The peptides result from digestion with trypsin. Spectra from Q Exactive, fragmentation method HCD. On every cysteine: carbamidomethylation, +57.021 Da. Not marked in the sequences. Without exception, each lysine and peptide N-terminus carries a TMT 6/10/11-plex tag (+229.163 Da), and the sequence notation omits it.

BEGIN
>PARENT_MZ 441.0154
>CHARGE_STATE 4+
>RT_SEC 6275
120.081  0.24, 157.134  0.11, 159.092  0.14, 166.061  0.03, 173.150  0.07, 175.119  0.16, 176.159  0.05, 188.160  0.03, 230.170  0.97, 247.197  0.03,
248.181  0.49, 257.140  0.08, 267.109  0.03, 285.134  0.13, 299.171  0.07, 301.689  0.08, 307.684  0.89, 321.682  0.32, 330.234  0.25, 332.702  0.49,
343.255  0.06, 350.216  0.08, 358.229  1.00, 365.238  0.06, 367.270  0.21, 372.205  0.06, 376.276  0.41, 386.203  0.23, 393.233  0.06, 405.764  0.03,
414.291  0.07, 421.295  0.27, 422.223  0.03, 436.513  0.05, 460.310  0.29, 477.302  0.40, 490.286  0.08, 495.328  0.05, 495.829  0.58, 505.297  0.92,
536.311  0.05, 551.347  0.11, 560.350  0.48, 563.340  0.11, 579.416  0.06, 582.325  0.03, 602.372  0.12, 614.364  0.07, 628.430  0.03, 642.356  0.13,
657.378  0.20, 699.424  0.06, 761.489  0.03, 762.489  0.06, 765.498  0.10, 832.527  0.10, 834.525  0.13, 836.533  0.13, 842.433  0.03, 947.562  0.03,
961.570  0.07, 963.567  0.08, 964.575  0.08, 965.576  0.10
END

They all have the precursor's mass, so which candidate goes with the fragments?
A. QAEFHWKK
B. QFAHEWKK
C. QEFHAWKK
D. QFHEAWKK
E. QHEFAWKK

Pick D, QFHEAWKK.

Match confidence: 99%
Explained peaks: immonium F at 120.081 | immonium W at 159.092 | whole tag at 230.170 | int FH-CO at 257.140 | int HE at 267.109 | int FH at 285.134 | b3^2 at 321.682 | a1 at 330.234 | b1 at 358.229 | y2^2 at 367.270 | y1 at 376.276 | b4^2 at 386.203 | parent-H2O^4 at 436.513 | y3^2 at 460.310 | a2 at 477.302 | y4^2 at 495.829 | b2 at 505.297 | y5-H2O^2 at 551.347 | y5^2 at 560.350 | a3 at 614.364 | b3 at 642.356 | b5 at 842.433